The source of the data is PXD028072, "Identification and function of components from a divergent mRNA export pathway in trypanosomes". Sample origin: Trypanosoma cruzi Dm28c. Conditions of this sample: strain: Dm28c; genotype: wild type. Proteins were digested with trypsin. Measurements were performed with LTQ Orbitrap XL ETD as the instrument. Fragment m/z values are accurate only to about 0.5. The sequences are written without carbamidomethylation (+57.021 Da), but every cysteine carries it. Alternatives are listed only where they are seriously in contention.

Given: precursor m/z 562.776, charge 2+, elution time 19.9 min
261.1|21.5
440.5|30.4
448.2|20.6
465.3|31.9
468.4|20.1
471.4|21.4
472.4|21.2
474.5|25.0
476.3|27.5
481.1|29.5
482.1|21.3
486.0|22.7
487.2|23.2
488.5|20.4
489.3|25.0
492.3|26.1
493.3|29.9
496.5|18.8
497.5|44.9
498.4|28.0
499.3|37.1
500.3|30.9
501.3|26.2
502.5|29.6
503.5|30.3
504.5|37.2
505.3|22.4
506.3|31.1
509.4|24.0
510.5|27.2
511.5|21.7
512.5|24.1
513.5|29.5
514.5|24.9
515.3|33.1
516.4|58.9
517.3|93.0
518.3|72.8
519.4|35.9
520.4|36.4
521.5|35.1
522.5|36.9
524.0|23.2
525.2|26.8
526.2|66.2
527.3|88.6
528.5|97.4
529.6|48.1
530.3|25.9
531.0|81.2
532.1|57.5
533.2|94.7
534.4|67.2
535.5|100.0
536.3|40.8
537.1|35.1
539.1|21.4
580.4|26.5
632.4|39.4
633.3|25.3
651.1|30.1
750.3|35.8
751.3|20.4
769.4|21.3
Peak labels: y2 (261.1), y4 (474.5), y6 (632.4), y7 (769.4), y9²⁺ (506.3), b4 (493.3), b5 (580.4), b7 (750.3), b4-NH3 (476.3), b7 13C (751.3)
Top hit: (ac)-AQNHSAVNNK
How sure: 99%
PTMs: acetylation on the N-terminus
Intensity explained: 12%
Cleavages seen: 7 of 9
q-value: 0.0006
Neutral mass: 1123.537 Da
Residues whose order the peaks leave open: Q2-N3, N9-K10